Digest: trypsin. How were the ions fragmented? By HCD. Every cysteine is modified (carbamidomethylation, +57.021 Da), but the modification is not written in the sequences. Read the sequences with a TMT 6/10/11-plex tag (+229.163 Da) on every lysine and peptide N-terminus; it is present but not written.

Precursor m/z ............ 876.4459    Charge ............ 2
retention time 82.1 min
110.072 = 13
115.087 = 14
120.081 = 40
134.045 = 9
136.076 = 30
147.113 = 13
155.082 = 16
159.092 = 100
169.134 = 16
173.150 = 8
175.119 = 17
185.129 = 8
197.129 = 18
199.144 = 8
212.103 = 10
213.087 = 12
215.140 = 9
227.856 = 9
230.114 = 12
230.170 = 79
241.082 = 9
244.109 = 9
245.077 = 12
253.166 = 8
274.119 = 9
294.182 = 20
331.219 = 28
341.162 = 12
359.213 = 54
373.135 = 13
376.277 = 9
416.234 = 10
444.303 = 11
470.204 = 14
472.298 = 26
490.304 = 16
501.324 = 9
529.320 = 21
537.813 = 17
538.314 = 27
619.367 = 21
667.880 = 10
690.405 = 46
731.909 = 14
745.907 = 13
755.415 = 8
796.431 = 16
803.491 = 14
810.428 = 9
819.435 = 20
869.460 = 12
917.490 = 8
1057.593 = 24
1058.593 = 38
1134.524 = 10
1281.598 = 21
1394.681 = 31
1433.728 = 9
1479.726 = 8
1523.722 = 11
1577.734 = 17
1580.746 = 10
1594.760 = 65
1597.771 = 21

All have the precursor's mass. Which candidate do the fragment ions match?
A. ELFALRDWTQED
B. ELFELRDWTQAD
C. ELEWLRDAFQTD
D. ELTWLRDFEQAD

A, peptide ELFALRDWTQED. Matches among the b and y ions: 7 for A, 4 for B, 3 for C and 3 for D.

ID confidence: 0.99
Matched peaks: 120.081 is Imm-F, 134.045 is y1, 159.092 is Imm-W, 230.170 is cleaved tag, 245.077 is y2-H2O, 331.219 is a1, 359.213 is b1, 373.135 is y3-H2O, 444.303 is a2, 472.298 is b2, 537.813 is b7(2+), 619.367 is b3, 690.405 is b4, 803.491 is b5, 1057.593 is b7-NH3